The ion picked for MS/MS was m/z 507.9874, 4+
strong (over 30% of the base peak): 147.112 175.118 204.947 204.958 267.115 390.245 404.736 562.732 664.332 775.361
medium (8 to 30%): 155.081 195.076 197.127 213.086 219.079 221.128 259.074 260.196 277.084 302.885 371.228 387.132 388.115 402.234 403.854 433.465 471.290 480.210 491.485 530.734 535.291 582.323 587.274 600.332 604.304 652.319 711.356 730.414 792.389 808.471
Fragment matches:
147.112  y1
260.196  y2
371.228  y3-17
471.290  y4-64
535.291  y4
562.732  b9^2
600.332  y5-64
664.332  y5
775.361  y6-17
792.389  y6
Best candidate: AMKDEEKM[Dioxidation]ELQEM[Oxidation]QLK
Assignment confidence: very weak
Alternatives: AM[Dioxidation]KDEEKMELQEM[Oxidation]QLK, very weak
Positional isomers that this scan does not fully resolve.
Neutral mass: 2027.920 Da

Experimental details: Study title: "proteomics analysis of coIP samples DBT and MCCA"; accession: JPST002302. The biological material was derived from Mus musculus. Recorded for this sample: genotype: wild type; treatment: anti-MCCA antibody pull-down. The digest was prepared with trypsin. Fragment spectra were generated by HCD and measured on Q Exactive.